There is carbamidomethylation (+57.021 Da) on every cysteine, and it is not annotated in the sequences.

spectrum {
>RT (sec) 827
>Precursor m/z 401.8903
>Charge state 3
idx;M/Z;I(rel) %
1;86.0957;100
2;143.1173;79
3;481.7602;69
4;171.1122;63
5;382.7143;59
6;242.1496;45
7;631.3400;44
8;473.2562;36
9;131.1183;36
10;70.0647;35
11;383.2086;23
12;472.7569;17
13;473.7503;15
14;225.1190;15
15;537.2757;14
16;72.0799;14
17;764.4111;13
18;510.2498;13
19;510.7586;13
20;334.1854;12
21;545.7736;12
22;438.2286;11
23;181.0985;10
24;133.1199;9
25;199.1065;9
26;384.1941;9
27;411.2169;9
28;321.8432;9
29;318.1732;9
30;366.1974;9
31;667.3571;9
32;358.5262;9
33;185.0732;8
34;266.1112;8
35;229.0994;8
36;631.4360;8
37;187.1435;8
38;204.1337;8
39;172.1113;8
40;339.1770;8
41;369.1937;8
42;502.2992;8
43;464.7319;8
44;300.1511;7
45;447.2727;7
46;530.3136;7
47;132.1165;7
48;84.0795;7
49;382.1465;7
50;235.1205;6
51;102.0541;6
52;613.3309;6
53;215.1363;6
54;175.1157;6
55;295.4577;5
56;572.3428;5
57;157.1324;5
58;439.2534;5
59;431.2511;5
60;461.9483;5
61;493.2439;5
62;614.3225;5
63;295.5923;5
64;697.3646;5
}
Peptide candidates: {"LQPTPHQQVR": "95%"}
Calculated mass: 1202.6520 Da; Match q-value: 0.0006; From protein: Endosulphine (L484_015675, W9SPI8); Residues: 114-123; Observed mass: 1202.649 Da
Labelled peaks: immonium P (70.06), immonium V (72.08), immonium L/I (86.10), int. PT-28 (171.11), y1 (175.12), int. PT-18 (181.10), int. PT (199.11), b2-17 (225.12), int. PH (235.12), b2 (242.15), y5^2 (334.19), y6^2 (382.71), y8-18^2 (472.76), y8-17^2 (473.26), y8^2 (481.76), y4 (530.31), y9-17^2 (537.28), y5 (667.36), y6 (764.41)

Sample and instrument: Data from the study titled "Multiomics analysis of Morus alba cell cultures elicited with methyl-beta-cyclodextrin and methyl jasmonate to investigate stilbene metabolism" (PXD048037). The sample under study is from Morus alba. Recorded for this sample: material: suspension culture cells; extract: total protein, phenol extraction, tryptic digest. The proteins underwent trypsin digestion. MS instrument: 6550 iFunnel Q-TOF LC/MS | fragmentation: CID.